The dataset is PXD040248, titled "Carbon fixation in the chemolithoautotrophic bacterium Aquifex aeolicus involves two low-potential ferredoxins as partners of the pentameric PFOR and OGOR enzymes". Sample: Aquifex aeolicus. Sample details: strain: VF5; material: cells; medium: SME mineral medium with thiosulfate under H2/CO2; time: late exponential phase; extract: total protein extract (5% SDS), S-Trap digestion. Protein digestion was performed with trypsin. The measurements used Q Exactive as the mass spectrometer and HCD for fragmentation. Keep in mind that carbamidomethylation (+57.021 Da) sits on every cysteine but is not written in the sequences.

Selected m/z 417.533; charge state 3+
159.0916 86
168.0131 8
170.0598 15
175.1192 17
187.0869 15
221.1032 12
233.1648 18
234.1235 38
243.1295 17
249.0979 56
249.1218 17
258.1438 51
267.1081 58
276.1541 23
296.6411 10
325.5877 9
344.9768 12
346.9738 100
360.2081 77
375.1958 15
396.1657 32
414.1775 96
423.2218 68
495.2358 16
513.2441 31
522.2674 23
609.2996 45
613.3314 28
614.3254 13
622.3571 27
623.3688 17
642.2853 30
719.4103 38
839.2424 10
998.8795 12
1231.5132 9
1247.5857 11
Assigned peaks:
ion	m/z
b3	414.1775
immonium W	159.0916
y3	423.2218
b2	267.1081
b2-H2O	249.0979
y2-H2O	258.1438
y4	609.2996
b3-H2O	396.1657
b4	513.2441
b5	642.2853
y2	276.1541
b4-H2O	495.2358
y4-NH3²⁺	296.6411
Peptide call: EHFVEWFEK
Probability correct: 99%
Alternatives: nothing close
Modifications: none
Bonds covered: 6 of 8
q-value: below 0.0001
Protein: Uncharacterized protein (aq_1333, O67352)
Location: 25-33
Taxon: Aquifex aeolicus
Observed mass: 1249.577 Da
Order not fixed by the main ion series: E1-H2, E8-K9